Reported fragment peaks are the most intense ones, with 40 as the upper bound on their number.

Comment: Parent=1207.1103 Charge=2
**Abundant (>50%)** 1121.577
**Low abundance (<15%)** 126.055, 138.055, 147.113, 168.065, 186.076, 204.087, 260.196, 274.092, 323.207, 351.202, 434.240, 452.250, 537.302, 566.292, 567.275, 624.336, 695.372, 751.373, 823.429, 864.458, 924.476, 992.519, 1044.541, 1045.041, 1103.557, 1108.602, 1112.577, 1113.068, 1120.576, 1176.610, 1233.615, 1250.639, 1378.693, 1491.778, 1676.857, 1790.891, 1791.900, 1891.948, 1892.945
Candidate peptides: {"[Carbamyl]-QPGPVTNGQLQQPTTGAASGGYIK": "99%"}
Chemical formula: C103H165N31O36
Calculated mass: 2412.2034 Da
Explained intensity: 77%
Measured neutral mass: 2412.206 Da
Matched peaks: y1 147.113 | y2 260.196 | y5 537.302 | y6 624.336 | y7 695.372 | y9 823.429 | y10 924.476 | y13 1250.639 | y14 1378.693 | y15 1491.778 | y17 1676.857 | y18 1790.891 | y19 1891.948 | y21 2+ 1044.541 | y23 2+ 1121.577 | y13-NH3 1233.615 | y23-H2O 2+ 1112.577 | y23-NH3 2+ 1113.068 | internal PGPV 351.202 | internal PGPVT 452.250 | internal PGPVTN 566.292 | y21 2+ iso1 1045.041 | y18 iso1 1791.900 | y19 iso1 1892.945

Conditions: The sample under study is from Homo sapiens. Recorded for this sample: material: cells; strain: 143B.TK- and its rho0 derivative (mixed); method: SILAC labelling, Q Exactive; silac mix: rho0 cells versus parental 143B.TK- cells. Proteins were cut into peptides with trypsin. Peptide fragmentation: HCD.